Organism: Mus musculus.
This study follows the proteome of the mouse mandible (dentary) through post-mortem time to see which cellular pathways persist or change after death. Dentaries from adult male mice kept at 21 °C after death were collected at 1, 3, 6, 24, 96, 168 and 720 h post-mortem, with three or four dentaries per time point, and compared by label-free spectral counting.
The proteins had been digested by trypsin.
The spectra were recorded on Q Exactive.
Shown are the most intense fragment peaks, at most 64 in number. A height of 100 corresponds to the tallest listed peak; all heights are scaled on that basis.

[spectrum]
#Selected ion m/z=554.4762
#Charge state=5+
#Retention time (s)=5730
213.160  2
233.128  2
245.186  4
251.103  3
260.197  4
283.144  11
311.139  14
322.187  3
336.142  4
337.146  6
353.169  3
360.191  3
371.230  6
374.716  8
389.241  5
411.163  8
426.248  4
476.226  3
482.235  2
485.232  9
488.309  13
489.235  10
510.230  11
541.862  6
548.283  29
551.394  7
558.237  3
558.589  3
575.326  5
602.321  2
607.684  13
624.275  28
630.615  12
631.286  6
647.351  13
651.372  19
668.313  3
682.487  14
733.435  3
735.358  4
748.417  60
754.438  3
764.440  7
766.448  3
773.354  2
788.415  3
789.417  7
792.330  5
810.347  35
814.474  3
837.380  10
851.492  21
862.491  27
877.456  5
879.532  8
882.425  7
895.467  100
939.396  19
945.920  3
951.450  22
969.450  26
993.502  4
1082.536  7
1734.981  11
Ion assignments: 260.197 is y2 +LK, 389.241 is y3 +E, 488.309 is y4 +V, 651.372 is y5 +Y, 374.716 is y6++ +P, 411.163 is b4, 510.230 is b5 +V, 624.275 is b6 +N, 810.347 is b7 +W, 939.396 is b8 +E, 837.380 is b14++, 558.589 is b14+++, 371.230 is y3-H2O, 945.920 is b16-NH3++, 482.235 is a5, 360.191 is int PYV, 489.235 is int PYVE, 602.321 is int PYVEL, 735.358 is int PWKGHE
Likeliest peptide: HSEGVNWEPWKGHEFSIPYVELK
Estimated confidence: confident, 99%
Alternative assignments: nothing close
Modifications: none; Molecular formula: C130H182N32O36; Calculated monoisotopic mass: 2767.3395 Da; Bond coverage: 11 of 22; Organism: Mus musculus; Neutral mass: 2767.345 Da; Residues the ladder does not order: H1-G4, P9-E14, F15-I17, L22-K23